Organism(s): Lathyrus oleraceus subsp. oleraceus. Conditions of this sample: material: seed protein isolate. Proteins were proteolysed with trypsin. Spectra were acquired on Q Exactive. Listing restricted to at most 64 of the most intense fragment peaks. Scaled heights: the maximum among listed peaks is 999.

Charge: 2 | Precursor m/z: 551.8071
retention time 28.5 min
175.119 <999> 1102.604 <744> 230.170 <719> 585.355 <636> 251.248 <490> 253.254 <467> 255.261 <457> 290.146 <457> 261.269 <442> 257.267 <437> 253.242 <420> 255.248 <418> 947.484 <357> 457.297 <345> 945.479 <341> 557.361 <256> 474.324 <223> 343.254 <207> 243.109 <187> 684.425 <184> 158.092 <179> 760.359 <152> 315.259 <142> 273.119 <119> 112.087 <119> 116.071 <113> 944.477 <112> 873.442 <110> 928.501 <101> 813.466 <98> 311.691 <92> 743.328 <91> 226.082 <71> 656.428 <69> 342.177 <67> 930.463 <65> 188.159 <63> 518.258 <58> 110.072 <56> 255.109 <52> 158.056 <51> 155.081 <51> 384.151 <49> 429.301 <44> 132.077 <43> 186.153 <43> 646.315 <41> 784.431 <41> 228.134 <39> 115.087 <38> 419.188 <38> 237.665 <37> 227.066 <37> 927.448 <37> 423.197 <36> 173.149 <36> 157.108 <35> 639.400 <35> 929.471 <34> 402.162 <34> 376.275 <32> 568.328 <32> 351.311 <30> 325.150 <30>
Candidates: {"[TMT6plex]-LNQVEDR": "99%"}
Precursor error: +1.4 ppm
Intensity explained: 51%
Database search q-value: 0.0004
Protein: Uncharacterized protein (KIW84_044937, A0A9D4XHP6)
Location: 117-123
Neutral mass: 1101.600 Da
Residues the ladder does not order: none
Annotated peaks:
112.09,immonium R-NH3
157.11,y1-H2O
158.09,y1-NH3
175.12,y1
230.17,cleaved tag
273.12,y2-NH3
290.15,y2
315.26,a1
342.18,int NQV
343.25,b1
402.16,y3-NH3
419.19,y3
429.30,a2
457.30,b2
518.26,y4
557.36,a3
568.33,b3-NH3
585.36,b3
646.32,y5
656.43,a4
684.43,b4
743.33,y6-NH3
760.36,y6
813.47,b5
928.50,b6
1102.60,precursor